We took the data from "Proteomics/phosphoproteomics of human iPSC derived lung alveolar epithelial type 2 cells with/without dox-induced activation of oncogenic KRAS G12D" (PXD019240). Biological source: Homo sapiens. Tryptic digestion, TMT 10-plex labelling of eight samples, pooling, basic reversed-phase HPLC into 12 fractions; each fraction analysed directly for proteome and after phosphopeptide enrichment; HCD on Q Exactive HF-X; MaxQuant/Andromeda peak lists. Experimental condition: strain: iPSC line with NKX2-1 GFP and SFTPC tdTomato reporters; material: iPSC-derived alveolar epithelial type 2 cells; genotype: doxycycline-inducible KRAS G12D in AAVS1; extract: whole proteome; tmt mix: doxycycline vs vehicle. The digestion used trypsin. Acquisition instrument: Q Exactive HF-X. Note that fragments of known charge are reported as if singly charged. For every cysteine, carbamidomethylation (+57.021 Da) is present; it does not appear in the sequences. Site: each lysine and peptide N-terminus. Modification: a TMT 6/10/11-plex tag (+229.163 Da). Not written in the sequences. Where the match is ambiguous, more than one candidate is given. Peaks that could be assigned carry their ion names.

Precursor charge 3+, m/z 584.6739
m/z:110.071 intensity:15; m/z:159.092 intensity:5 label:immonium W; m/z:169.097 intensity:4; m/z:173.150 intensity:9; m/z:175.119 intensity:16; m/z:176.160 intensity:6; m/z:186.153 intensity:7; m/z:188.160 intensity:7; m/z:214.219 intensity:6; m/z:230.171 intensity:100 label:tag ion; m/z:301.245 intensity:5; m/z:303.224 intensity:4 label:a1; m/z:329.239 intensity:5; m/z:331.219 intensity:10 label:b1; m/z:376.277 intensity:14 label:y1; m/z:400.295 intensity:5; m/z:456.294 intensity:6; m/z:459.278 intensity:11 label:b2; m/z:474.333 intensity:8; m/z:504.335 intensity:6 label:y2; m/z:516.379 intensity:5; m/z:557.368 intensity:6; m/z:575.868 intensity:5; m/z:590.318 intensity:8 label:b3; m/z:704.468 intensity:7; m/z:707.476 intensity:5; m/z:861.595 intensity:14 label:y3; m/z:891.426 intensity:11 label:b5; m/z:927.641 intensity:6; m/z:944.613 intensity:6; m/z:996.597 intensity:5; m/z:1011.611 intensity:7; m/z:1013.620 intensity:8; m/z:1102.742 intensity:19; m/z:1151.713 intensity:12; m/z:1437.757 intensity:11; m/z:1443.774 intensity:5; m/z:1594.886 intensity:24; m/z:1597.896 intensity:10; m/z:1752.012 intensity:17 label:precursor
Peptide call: TQMWDKQK - very strong
Formula: C70[13C]12H133N16[15N]3O20S | Precursor error: -0.6 ppm | Bond coverage: 6 of 7